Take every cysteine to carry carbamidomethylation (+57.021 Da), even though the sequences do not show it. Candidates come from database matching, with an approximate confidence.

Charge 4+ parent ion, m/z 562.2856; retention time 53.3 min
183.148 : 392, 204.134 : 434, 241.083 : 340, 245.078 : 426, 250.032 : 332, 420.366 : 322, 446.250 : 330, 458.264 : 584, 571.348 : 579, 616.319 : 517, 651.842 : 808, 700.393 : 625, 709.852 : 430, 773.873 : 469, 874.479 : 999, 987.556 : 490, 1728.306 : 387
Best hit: KVTELEEDADELWNKLEGK [fairly confident, 90%]
Modified residues: none
Monoisotopic mass: 2245.1114 Da
Source protein: Ribosome biogenesis protein NSA1 (NSA1, P53136)
Precursor neutral mass: 2245.113 Da
Residues the ladder does not order: K1-E4, E7-D8, D10-E11, W13-E17, G18-K19
Matched peaks:
  204.134 y(2)
  245.078 internal-ED
  458.264 b(4)
  571.348 b(5)
  616.319 y(10)^2
  651.842 y(11)^2
  700.393 b(6)
  773.873 y(13)^2
  874.479 y(7)
  987.556 y(8)

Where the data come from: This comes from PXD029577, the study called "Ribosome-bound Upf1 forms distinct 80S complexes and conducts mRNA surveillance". Sample source (organism): Saccharomyces cerevisiae. The proteins were cleaved with trypsin.